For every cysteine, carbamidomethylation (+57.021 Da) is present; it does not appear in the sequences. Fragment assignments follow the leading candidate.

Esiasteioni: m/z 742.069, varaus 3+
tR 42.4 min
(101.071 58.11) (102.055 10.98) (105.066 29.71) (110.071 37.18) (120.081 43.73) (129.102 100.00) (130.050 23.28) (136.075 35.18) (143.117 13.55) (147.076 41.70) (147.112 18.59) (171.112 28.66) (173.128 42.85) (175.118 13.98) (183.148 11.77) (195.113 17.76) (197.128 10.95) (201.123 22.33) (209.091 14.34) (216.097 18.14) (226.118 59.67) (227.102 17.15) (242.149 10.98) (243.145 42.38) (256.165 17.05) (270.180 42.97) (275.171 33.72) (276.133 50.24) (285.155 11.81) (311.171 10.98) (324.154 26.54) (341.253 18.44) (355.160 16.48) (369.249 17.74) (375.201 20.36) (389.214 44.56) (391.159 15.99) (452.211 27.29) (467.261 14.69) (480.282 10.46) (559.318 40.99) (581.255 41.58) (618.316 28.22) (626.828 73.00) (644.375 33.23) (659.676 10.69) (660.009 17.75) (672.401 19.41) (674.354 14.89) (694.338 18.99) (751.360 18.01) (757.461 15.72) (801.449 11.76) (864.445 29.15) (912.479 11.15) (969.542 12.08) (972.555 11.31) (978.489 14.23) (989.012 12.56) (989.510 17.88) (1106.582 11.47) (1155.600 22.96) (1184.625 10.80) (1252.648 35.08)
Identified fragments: 147.076 is y1 +Q, 275.171 is y2 +K, 389.214 is y3 +N, 195.113 is y3 2+, 559.318 is y5 +GI, 672.401 is y6 +L, 801.449 is y7 +E, 1155.600 is y10 +PEQ, 1252.648 is y11 +P, 626.828 is y11 2+, 171.112 is b2 +IG, 270.180 is b3 +V, 369.249 is b4 +V, 644.375 is b6 +FQ, 757.461 is b7 +I, 972.555 is b9 +SQ, 130.050 is y1-NH3, 912.479 is y8-NH3, 618.316 is y11-NH3 2+, 143.117 is a2, 341.253 is a4, 256.165 is GVV internal, 285.155 is GIN internal, 324.154 is PPE internal, 355.160 is PEQ internal, 375.201 is VFQ internal, 452.211 is QPPE internal, 581.255 is PPEQE internal, 694.338 is PPEQEL internal, 101.071 is imm(Q), 102.055 is imm(E), 120.081 is imm(F)
Proposed peptides:
- IGVVFQISQPPEQELGINKQ (0.99)
Molecular formula: C100H162N26O31; Explained intensity: 54%; Bond coverage: 13 of 19; Protein: Brefeldin A-inhibited guanine nucleotide-exchange protein 1 (ARFGEF1, Q9Y6D6); Protein's organism: Homo sapiens; Precursor neutral mass: 2223.185 Da; Order taken from the database: I1-G2, F5-Q6, S8-Q9, P11-Q13, G16-I17

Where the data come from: Sample from Homo sapiens. Sample conditions: run type: fraction series; strain: HCCLM3; material: cells; health: hepatocellular carcinoma; method: Q Exactive, data-dependent LC-MS/MS. The peptide ions were fragmented by HCD.